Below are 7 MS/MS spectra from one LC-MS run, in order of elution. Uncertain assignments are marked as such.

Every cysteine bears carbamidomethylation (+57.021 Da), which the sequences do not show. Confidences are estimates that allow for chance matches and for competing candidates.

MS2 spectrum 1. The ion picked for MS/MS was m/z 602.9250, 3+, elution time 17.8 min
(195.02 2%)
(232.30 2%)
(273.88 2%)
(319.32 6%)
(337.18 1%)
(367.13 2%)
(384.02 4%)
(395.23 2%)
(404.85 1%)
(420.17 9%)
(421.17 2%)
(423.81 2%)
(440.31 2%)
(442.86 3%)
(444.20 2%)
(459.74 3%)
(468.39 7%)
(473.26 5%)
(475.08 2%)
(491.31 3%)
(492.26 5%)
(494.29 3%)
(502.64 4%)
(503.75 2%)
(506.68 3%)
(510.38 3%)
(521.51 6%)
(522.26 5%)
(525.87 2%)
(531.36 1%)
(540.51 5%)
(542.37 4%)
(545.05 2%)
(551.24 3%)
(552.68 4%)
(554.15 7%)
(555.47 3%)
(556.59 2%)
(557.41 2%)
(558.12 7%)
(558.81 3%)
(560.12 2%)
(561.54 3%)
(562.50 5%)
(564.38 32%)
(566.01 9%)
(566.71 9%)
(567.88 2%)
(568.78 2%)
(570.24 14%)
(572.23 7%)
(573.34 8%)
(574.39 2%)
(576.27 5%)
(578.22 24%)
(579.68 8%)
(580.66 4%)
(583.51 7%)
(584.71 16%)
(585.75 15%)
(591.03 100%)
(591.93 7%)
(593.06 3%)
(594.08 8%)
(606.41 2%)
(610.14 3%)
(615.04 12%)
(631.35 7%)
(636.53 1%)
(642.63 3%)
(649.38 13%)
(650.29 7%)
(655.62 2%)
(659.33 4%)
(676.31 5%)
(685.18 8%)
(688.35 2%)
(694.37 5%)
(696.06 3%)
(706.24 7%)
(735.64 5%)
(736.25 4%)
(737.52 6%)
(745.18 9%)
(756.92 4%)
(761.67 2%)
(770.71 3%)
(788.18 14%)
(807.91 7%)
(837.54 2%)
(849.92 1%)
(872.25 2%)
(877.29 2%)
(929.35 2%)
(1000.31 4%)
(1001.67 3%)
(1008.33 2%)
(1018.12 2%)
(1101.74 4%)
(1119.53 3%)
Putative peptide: S[+79.9663]RTGSESSQTGASATSGR, 30%; alternatively SRTGS[+79.9663]ESSQTGASATSGR, 30%; alternatively SRTGSES[+79.9663]SQTGASATSGR, 15%; alternatively SRT[+79.9663]GSESSQTGASATSGR, 15%
These differ only in where the modification sits.
Species: Mus musculus | Measured neutral mass: 1805.753 Da
Interpreted peaks under the best match:
ion	m/z
y4	420.17
y4 M+1	421.17
y5	491.31
b12-98^2	566.01
precursor-98^3	570.24
y6	578.22
b11^2	579.68
b12^2	615.04
y7	649.38
y7 M+1	650.29
b15-98^2	696.06
y8	706.24
b15^2	745.18
b16^2	788.18
b9	1000.31

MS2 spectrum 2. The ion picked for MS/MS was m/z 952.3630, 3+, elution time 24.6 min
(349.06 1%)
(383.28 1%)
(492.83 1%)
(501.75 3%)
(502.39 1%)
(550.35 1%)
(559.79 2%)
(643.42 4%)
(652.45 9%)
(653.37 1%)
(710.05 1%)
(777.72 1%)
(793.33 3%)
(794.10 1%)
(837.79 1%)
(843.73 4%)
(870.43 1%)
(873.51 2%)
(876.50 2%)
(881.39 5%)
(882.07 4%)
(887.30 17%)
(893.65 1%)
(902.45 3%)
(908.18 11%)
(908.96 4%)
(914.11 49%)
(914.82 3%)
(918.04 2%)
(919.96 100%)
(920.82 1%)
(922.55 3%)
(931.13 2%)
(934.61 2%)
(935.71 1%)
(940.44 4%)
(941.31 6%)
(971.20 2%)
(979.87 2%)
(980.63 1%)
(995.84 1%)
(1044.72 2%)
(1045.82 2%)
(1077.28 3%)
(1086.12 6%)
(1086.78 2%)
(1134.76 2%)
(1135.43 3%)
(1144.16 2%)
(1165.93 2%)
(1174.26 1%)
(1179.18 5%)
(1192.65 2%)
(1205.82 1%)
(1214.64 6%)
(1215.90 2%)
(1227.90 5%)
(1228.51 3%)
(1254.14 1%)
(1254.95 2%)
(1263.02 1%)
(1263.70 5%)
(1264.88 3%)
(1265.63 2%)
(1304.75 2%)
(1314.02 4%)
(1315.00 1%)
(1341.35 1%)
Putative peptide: NNTAADT[+79.9663]EDEES[+79.9663]DGEDRGGGTSGVRR, 55%; alternatively NNTAADT[+79.9663]EDEESDGEDRGGGTS[+79.9663]GVRR, 25%; alternatively NNTAADT[+79.9663]EDEESDGEDRGGGT[+79.9663]SGVRR, 10%
These differ only in where the modification sits.
Species: Mus musculus | Measured neutral mass: 2854.067 Da
Interpreted peaks under the best match:
ion	m/z
y10^2	501.75
y13-18^2	643.42
y13^2	652.45
y15^2	793.33
precursor-98^3	919.96
y17^2	922.55
y18-98^2	931.13
y20-98^2	1086.12
y22-98^2	1179.18
y21^2	1192.65
y22^2	1227.90
y23^2	1263.70
y24^2	1314.02

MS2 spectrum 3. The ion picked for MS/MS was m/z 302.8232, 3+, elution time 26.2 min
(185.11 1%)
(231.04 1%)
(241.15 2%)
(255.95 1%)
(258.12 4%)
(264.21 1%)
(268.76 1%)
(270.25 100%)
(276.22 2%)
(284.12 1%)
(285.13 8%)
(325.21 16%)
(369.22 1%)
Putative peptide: TRLS[+79.9663]PPR, 98%
Modifications: phosphorylation on S4 | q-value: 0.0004 | Species: Mus musculus | Measured neutral mass: 905.448 Da
Interpreted peaks:
ion	m/z
b2-17	241.15
b2	258.12
precursor-98^3	270.25
y5^2	325.21

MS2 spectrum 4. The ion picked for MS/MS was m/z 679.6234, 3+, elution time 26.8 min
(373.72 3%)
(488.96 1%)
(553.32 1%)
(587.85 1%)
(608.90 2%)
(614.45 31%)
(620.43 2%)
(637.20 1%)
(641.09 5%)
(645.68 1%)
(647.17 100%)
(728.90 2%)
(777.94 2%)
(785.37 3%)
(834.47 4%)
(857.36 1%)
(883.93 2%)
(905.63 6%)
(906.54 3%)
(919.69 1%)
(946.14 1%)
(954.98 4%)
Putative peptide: KAAVLS[+79.9663]DS[+79.9663]EDDAGNASAKK, 95%
Modifications: phosphorylation on S6 and phosphorylation on S8 | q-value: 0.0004 | Species: Mus musculus | Measured neutral mass: 2035.848 Da
Interpreted peaks:
ion	m/z
y8^2	373.72
precursor-98^3	647.17
y14-98^2	728.90
y14^2	777.94
y15-98^2	785.37
y18^2	954.98

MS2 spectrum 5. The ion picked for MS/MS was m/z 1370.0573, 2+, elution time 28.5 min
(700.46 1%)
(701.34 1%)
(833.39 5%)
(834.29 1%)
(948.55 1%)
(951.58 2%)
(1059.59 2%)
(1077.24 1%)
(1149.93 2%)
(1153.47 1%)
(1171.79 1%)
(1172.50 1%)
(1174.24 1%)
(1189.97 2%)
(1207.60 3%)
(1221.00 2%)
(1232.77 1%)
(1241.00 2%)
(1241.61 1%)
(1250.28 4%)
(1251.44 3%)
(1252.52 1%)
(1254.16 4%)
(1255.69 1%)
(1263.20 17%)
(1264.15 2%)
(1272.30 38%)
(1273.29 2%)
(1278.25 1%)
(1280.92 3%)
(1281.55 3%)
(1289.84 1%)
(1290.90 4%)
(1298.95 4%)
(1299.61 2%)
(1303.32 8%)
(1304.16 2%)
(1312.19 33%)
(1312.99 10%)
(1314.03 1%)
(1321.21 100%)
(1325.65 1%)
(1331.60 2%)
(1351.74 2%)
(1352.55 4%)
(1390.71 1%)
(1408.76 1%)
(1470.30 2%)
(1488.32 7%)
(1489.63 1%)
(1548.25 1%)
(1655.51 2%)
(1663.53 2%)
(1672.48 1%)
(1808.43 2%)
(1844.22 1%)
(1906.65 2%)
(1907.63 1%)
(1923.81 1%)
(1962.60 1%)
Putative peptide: NLAKPGVTSTS[+79.9663]DS[+79.9663]EDEDDQEGEKK, 30%; alternatively NLAKPGVTS[+79.9663]TSDS[+79.9663]EDEDDQEGEKK, 20%; alternatively NLAKPGVTST[+79.9663]SDS[+79.9663]EDEDDQEGEKK, 10%; alternatively NLAKPGVT[+79.9663]STSDS[+79.9663]EDEDDQEGEKK, 10%; alternatively something else, 30%
These differ only in where the modification sits.
Measured neutral mass: 2738.100 Da
Interpreted peaks under the best match:
ion	m/z
y7	833.39
y7 M+1	834.29
b12-98	1153.47
y22-98^2	1207.60
y11-18	1303.32
y11-18 M+1	1304.16
precursor-98^2	1321.21
y12	1488.32
y14-98	1672.48
b17	1906.65
b17 M+1	1907.63

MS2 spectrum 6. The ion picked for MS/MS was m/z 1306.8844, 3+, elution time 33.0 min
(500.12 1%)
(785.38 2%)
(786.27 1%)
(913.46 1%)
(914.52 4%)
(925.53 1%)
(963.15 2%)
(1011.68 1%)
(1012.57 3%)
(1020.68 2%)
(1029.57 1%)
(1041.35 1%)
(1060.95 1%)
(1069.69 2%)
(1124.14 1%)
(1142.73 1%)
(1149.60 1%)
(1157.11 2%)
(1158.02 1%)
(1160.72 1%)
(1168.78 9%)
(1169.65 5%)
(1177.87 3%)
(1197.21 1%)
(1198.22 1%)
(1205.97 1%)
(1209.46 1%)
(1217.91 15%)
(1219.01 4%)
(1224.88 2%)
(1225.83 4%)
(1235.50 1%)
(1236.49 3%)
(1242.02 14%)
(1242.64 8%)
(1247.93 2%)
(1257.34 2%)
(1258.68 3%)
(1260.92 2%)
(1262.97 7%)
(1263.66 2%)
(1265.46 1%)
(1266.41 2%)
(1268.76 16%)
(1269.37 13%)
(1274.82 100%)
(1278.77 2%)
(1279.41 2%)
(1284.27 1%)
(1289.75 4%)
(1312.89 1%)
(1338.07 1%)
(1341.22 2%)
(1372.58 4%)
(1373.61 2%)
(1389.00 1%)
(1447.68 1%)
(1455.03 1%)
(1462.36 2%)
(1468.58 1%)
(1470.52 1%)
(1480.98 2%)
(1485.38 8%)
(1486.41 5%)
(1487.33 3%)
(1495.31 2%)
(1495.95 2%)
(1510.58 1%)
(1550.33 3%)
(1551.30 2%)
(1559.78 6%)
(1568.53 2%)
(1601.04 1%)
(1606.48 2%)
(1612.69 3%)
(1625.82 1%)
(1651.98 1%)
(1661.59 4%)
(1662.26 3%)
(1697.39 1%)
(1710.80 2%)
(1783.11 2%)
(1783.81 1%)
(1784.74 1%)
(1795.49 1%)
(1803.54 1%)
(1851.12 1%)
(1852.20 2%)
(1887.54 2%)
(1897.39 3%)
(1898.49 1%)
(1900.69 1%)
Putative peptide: GKQADVADQQTTELPAENGETENQS[+79.9663]PAS[+79.9663]EEEKEAK, 90%; alternatively GKQADVADQQTTELPAENGET[+79.9663]ENQS[+79.9663]PASEEEKEAK, 5%
These differ only in where the modification sits.
Modifications: phosphorylation on S25 and phosphorylation on S28 | Species: Mus musculus | Measured neutral mass: 3917.631 Da
Interpreted peaks under the best match:
ion	m/z
y17-98^2	963.15
y21-98^2 or y20^2	1168.78
y21^2	1217.91
b24-18^2	1269.37
y23-98^2	1289.75
b13	1372.58
b13 M+1	1373.61
b14	1485.38
b14 M+1	1486.41
y30-98^2	1661.59

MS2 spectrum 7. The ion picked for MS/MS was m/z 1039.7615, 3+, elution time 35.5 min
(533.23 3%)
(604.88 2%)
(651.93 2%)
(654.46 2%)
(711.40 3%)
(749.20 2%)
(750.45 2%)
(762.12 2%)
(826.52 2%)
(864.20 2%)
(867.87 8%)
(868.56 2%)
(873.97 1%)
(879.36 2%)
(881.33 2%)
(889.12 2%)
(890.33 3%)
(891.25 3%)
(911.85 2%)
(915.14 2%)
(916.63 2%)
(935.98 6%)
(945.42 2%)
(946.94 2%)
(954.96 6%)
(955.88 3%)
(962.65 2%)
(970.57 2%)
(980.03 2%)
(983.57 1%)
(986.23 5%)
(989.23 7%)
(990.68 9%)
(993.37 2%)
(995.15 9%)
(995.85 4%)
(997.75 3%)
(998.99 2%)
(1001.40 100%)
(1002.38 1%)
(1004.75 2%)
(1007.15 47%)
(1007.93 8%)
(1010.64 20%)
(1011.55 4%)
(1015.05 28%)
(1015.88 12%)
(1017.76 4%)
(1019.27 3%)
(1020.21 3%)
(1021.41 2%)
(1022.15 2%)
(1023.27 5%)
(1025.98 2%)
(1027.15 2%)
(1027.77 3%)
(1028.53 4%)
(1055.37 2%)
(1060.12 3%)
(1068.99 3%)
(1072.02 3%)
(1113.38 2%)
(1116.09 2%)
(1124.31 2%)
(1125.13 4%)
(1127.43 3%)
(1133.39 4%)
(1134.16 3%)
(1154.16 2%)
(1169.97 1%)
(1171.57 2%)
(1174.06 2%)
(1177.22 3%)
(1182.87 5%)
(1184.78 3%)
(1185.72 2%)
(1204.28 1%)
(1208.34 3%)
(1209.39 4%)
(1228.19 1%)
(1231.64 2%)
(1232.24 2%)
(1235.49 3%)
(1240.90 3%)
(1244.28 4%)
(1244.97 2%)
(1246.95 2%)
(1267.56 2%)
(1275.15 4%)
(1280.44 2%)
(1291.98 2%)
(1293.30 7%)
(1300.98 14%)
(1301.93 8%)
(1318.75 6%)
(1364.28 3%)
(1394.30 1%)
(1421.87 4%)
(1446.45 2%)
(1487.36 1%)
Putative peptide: [-17.0265]-QSNASS[+79.9663]DVEVEEKETNVSKEDTDQEEK, 60%; alternatively [-17.0265]-QSNAS[+79.9663]SDVEVEEKETNVSKEDTDQEEK, 20%; alternatively [-17.0265]-QS[+79.9663]NASSDVEVEEKETNVSKEDTDQEEK, 5%
These differ only in where the modification sits.
Species: Mus musculus | Measured neutral mass: 3116.263 Da
Interpreted peaks under the best match:
ion	m/z
y4	533.23
y14^2	826.52
y16^2	954.96
precursor-98^3	1007.15
y17-18^2	1010.64
y18^2	1068.99
b20^2	1127.43
b11	1209.39
b22^2	1235.49
b23-98^2	1244.28
y22-98^2	1275.15
y23-98^2	1318.75

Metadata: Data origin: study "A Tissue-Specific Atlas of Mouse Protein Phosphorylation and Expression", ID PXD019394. This sample is of Mus musculus origin. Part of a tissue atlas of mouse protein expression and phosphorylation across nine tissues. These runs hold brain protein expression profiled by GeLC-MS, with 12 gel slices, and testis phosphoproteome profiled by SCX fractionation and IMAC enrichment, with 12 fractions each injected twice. Sample conditions: run type: fraction series; material: testis; extract: phosphopeptides, SCX-IMAC enrichment; fraction: 11. Digestion was done with trypsin. The peptide ions were fragmented by CID; the mass spectrometer was LTQ Orbitrap. The fragment scans are low resolution (about ±0.5 m/z).